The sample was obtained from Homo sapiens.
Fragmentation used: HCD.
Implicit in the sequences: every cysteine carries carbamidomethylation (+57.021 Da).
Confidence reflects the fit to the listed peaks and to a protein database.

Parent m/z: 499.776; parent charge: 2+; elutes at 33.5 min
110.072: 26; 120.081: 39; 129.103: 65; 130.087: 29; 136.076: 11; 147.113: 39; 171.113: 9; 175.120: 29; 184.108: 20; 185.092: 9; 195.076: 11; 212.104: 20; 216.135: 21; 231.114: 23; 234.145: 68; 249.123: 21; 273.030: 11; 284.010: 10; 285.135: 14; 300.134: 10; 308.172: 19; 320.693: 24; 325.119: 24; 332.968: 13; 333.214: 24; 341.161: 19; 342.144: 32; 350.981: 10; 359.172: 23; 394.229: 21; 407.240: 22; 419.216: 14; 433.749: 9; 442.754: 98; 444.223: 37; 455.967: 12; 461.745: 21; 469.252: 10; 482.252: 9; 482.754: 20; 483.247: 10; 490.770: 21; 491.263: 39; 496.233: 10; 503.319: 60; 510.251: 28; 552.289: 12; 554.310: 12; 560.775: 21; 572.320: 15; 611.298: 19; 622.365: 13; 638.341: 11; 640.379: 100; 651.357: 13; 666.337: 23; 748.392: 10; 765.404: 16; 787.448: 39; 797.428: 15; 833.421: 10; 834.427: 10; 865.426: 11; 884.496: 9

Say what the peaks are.
immonium H (110.072) | immonium F (120.081) | y1-H2O (129.103) | y1-NH3 (130.087) | y1 (147.113) | internal GI (171.113) | a2 (184.108) | b2-NH3 (195.076) | b2 (212.104) | y2-H2O (216.135) | y2 (234.145) | internal FH (285.135) | internal HGI (308.172) | y6 2+ (320.693) | y3 (333.214) | b3-H2O (341.161) | b3-NH3 (342.144) | b3 (359.172) | y7 2+ (394.229) | internal HGIV (407.240) | y8-H2O 2+ (433.749) | y8 2+ (442.754) | prec-H2O 2+ (490.770) | prec-NH3 2+ (491.263) | b4 (496.233) | y5 (503.319) | y6-H2O (622.365) | a6 (638.341) | y6 (640.379) | b6 (666.337) | b7 (765.404) | y7 (787.448) | b8-H2O (834.427) | y8 (884.496)

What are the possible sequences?
NPFHGIVSK
How sure: 99%